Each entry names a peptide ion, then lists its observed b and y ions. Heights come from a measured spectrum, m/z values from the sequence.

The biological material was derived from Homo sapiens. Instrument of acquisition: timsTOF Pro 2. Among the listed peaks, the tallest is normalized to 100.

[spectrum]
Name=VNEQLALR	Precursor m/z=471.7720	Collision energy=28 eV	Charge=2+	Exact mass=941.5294
#m/z	I	Annotation
288.203	17	y2
343.161	26	b3
359.240	31	y3
471.220	7	b4
472.324	100	y4
584.304	27	b5
600.383	37	y5
729.425	66	y6
768.425	25	b7
843.468	42	y7

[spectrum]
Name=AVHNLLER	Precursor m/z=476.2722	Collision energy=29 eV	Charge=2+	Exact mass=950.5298
#m/z	I	Annotation
308.172	53	b3
417.246	68	y3
422.215	10	b4
530.330	35	y4
535.299	40	b5
644.373	100	y5
648.383	20	b6
781.432	39	y6

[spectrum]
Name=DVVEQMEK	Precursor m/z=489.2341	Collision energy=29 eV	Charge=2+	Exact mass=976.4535
#m/z	I	Annotation
215.103	23	b2
276.155	27	y2
314.171	28	b3
407.196	14	y3
443.214	12	b4
535.254	20	y4
571.272	35	b5
664.297	100	y5
763.365	58	y6
862.434	16	y7

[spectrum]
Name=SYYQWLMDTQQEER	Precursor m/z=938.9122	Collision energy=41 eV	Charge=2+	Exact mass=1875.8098
#m/z	I	Annotation
433.204	16	y3
542.225	72	b4
561.263	92	y4
689.321	34	y5
728.304	69	b5
790.369	33	y6
841.388	100	b6
905.396	54	y7
972.428	20	b7
1036.436	61	y8
1087.455	79	b8
1149.521	16	y9

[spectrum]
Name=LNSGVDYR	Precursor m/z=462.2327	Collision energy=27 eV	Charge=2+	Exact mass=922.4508
#m/z	I	Annotation
315.166	59	b3
338.182	96	y2
453.209	78	y3
552.278	51	y4
609.299	90	y5
696.331	100	y6
810.374	82	y7

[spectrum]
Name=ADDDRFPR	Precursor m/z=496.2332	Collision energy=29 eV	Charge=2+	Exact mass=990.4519
#m/z	I	Annotation
272.172	67	y2
302.098	28	b3
417.125	33	b4
419.240	57	y3
573.226	100	b5
720.295	78	b6
817.348	60	b7

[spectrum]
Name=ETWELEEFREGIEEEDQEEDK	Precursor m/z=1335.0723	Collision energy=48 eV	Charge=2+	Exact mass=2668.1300
#m/z	I	Annotation
262.140	44	y2
391.182	77	y3
648.284	100	y5
659.304	46	b5
763.310	21	y6
1021.396	67	y8

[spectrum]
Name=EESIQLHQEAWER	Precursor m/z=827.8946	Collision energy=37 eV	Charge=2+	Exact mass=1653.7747
#m/z	I	Annotation
346.124	79	b3
459.209	25	b4
490.241	48	y3
561.278	46	y4
587.267	19	b5
690.321	19	y5
700.351	83	b6
818.379	42	y6
837.410	21	b7
955.438	100	y7
1165.548	48	b10
1196.581	19	y9

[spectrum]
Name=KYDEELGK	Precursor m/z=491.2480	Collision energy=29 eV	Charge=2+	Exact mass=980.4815
#m/z	I	Annotation
204.134	32	y2
292.166	20	b2
317.218	50	y3
407.193	28	b3
446.261	46	y4
536.235	35	b4
575.304	32	y5
665.278	25	b5
690.330	81	y6
778.362	17	b6
835.383	26	b7
853.394	100	y7

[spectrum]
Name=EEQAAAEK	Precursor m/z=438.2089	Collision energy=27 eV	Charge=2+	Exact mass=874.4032
#m/z	I	Annotation
259.092	60	b2
276.155	31	y2
347.193	77	y3
387.151	28	b3
418.230	100	y4
489.267	96	y5
617.325	69	y6
746.368	29	y7

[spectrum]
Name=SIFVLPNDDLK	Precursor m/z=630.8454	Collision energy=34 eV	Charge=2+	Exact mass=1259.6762
#m/z	I	Annotation
348.192	61	b3
447.260	60	b4
490.251	33	y4
604.294	19	y5
701.346	100	y6
814.430	32	y7
913.499	15	y8
1060.567	21	y9

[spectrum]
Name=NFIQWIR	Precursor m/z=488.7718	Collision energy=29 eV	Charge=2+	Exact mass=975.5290
#m/z	I	Annotation
262.119	26	b2
288.203	18	y2
375.203	37	b3
474.282	18	y3
602.341	100	y4
715.425	26	y5